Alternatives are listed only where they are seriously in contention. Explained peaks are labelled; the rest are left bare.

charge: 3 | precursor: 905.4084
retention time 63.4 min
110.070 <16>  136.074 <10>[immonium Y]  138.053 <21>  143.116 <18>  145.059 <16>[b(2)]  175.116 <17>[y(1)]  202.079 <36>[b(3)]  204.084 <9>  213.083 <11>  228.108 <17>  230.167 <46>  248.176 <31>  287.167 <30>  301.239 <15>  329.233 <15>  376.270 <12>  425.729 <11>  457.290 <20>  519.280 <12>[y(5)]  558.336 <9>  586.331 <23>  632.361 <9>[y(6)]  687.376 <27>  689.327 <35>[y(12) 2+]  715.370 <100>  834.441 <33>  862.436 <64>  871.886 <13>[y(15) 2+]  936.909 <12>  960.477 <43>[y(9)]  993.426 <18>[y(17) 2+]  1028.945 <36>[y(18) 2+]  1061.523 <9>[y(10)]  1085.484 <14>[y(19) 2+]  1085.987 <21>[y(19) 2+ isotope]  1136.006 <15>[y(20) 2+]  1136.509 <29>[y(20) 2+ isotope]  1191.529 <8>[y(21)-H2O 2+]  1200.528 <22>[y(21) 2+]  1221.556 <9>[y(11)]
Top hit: SGGIETIANEYSDRC(+57.02)TPAC(+57.02)ISLGSR, very strong, 99%
Modifications: carbamidomethylation on C15 and carbamidomethylation on C19
Molecular formula: C110H180N34O42S2
Calculated monoisotopic mass: 2713.2436 Da
Precursor error: -14.8 ppm
Cleavages seen: 15 of 24
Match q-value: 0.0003
Protein's organism: Mus musculus
Precursor neutral mass: 2713.203 Da
Order not fixed by the main ion series: S1-G2, N9-E10, Y11-D13, P17-C19, S21-S24

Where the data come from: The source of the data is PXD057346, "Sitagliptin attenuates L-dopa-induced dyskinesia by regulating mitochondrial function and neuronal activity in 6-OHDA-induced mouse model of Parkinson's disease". Organism of origin: Mus musculus. Conditions of this sample: run type: fraction series; material: striatum; mixed conditions: vehicle + L-dopa and sitagliptin + L-dopa; fraction: fraction 07. Digested with trypsin. Spectra from Orbitrap Exploris 240, fragmentation method HCD.